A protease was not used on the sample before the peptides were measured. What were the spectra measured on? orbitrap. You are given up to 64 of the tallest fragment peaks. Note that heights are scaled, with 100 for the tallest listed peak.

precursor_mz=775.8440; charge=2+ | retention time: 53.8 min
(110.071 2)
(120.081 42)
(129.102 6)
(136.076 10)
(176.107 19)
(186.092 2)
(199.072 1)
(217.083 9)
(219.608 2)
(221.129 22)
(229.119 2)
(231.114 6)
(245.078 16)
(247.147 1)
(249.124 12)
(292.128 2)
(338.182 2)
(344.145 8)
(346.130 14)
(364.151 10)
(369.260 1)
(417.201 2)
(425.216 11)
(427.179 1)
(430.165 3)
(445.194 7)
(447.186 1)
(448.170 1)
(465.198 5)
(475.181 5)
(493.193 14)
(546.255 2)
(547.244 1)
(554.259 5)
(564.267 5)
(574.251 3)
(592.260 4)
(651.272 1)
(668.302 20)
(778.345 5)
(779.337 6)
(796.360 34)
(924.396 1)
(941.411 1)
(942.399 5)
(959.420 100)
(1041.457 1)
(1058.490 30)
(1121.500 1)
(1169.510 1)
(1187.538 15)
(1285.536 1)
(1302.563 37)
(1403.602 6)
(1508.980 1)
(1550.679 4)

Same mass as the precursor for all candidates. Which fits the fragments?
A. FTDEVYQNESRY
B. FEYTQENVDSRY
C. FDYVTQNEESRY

A, which is FTDEVYQNESRY. Matched b and y fragment ions: 14 for A, 3 for B and 4 for C.

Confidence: 0.99
Fragment annotation:
mz,ion
120.081,imm(F)
136.076,imm(Y)
199.072,TD-H2O internal
217.083,TD internal
221.129,a2
229.119,EV internal
231.114,b2-H2O
245.078,DE internal
249.124,b2
292.128,YQ internal
338.182,y2
344.145,DEV internal
364.151,b3
425.216,y3
445.194,TDEV internal
465.198,a4
475.181,b4-H2O
493.193,b4
554.259,y4
564.267,a5
574.251,b5-H2O
592.260,b5
651.272,y5-NH3
668.302,y5
778.345,y6-H2O
779.337,y6-NH3
796.360,y6
941.411,y7-H2O
942.399,y7-NH3
959.420,y7
1041.457,y8-NH3
1058.490,y8
1187.538,y9
1285.536,y10-NH3
1302.563,y10
1403.602,y11
1550.679,prec